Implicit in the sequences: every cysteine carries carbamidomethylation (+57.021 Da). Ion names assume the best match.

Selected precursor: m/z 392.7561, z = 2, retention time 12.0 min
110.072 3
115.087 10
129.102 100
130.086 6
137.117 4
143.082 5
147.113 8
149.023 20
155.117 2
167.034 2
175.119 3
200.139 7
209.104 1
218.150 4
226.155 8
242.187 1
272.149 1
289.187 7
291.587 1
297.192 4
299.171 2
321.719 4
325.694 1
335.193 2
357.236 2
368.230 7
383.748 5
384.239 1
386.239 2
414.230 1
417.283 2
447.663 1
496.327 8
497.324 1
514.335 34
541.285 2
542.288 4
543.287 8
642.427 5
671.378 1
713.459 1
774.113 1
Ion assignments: y1 +K = 147.113; y2 +A = 218.150; y3 +A = 289.187; y4 +K = 417.283; y5 +P = 514.335; y6 +K = 642.427; y6²⁺ = 321.719; y7²⁺ +A = 357.236; b2 +AA = 143.082; b4 +KP = 368.230; b5 +K = 496.327; y1-H2O = 129.102; y1-NH3 = 130.086; y2-H2O = 200.139; a2 = 115.087; prec-H2O²⁺ = 383.748; prec-NH3²⁺ = 384.239; int AKP = 297.192
Proposed sequence: AAKPKAAK (near certain, 99%)
Molecular formula: C35H65N11O9
Calculated mass: 783.4967 Da
Organism: Homo sapiens
Observed mass: 783.498 Da
Order not shown by the fragments: none

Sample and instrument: Derived from Homo sapiens. Conditions of this sample: material: formalin-fixed paraffin-embedded tumor tissue; clinical group: diffuse large B-cell lymphoma; mixed: patient tumor and super-SILAC cell line standard; extract: tryptic peptides, strong anion exchange fractionation. Proteolysis was carried out with trypsin. Fragmented by HCD.